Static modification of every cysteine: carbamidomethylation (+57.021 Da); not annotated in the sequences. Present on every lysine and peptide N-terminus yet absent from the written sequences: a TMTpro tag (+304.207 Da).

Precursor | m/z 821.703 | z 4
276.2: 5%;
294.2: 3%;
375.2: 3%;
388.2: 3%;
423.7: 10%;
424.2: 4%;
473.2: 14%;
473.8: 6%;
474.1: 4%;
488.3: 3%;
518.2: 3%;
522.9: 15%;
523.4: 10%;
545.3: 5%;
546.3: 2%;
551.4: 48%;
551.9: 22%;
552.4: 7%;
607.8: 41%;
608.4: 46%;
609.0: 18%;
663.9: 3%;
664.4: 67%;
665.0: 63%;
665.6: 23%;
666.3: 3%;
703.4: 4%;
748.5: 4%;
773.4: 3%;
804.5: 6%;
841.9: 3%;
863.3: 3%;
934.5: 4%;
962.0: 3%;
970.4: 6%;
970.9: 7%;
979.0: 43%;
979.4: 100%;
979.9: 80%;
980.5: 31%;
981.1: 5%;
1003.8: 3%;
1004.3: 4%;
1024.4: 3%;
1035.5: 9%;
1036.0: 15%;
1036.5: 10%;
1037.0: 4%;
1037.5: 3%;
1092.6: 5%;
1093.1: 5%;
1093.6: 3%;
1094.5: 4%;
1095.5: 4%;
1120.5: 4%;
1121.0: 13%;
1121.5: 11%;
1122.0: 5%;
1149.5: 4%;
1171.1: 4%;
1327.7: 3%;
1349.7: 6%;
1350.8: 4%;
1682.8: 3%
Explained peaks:
276.2	y2
375.2	y3
423.7	b7++
473.2	b8++
488.3	y4
518.2	b3
522.9	b9++
545.3	y5
546.3	y5 isotope
551.4	b10++
607.8	b11++
664.4	b12++
703.4	y7
863.3	y8
934.5	y9
979.4	y19++
1036.0	y20++
1121.0	y22++
1327.7	b12
Suggested sequence: AAAAADAVVGLLPPDTATLLDVACGTGLVTR, probability 0.90
PTMs: only the fixed ones
Chemical formula: C137[13C]7H244N36[15N]2O46S
Calculated monoisotopic mass: 3282.7818 Da
Bonds covered: 14 of 30
From protein: Methyltransferase type 11 (KY5_6884, A0A291QK01)
Residues: 24-54
Neutral mass: 3282.783 Da

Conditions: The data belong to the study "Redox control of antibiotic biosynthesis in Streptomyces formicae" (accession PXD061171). The material is from Streptomyces formicae. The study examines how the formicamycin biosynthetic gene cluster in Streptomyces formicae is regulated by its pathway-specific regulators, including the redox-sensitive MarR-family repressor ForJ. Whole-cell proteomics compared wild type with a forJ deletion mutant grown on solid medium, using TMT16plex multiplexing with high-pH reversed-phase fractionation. Digestion: trypsin. Fragmentation by CID; spectra measured on Orbitrap Eclipse. Expect fragment mass errors of up to 0.5 m/z.